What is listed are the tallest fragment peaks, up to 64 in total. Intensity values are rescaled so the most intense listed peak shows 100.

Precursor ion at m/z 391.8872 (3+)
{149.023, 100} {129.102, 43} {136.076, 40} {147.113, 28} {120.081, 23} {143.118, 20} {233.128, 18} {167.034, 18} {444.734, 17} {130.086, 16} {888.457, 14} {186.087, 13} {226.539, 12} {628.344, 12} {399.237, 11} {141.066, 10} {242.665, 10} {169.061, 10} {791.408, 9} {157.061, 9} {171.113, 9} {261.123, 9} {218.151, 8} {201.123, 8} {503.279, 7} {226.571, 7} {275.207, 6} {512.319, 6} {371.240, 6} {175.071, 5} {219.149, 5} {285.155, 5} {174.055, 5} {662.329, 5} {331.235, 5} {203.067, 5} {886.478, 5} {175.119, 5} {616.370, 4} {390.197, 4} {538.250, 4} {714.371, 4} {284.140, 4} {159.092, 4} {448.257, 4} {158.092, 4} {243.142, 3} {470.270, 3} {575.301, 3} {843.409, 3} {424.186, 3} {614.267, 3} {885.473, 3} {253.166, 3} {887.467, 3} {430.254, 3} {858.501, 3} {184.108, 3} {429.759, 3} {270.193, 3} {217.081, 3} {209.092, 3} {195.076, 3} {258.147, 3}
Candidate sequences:
  IRELSDELAK	high, 99%
Monoisotopic mass: 1172.6401 Da | Explained intensity: 24% | Backbone bonds with an ion: 8 of 9 | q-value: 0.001 | Protein's organism: Fervidobacterium pennivorans | Order not shown by the fragments: I1-R2
Interpreted peaks:
| m/z | ion |
|---|---|
| 147.11 | y1 +K |
| 218.15 | y2 +A |
| 331.24 | y3 +L |
| 575.30 | y5 +DE |
| 662.33 | y6 +S |
| 270.19 | b2 +IR |
| 399.24 | b3 +E |
| 512.32 | b4 +L |
| 714.37 | b6 +SD |
| 843.41 | b7 +E |
| 129.10 | y1-H2O |
| 130.09 | y1-NH3 |
| 201.12 | y2-NH3 |
| 253.17 | b2-NH3 |
| 371.24 | a3 |
Likely co-fragmented peptide: SDINKIINEK (3+, m/z 391.89): b2 203.07, y3 390.20, y4 503.28, y5 616.37, y7 858.50

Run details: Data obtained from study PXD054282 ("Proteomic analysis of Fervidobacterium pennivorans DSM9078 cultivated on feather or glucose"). The origin of the sample is Fervidobacterium pennivorans DSM 9078. The sample: strain: DSM 9078; genome: CP003260. The peptides result from digestion with trypsin. The measurements were made on Orbitrap Exploris 480.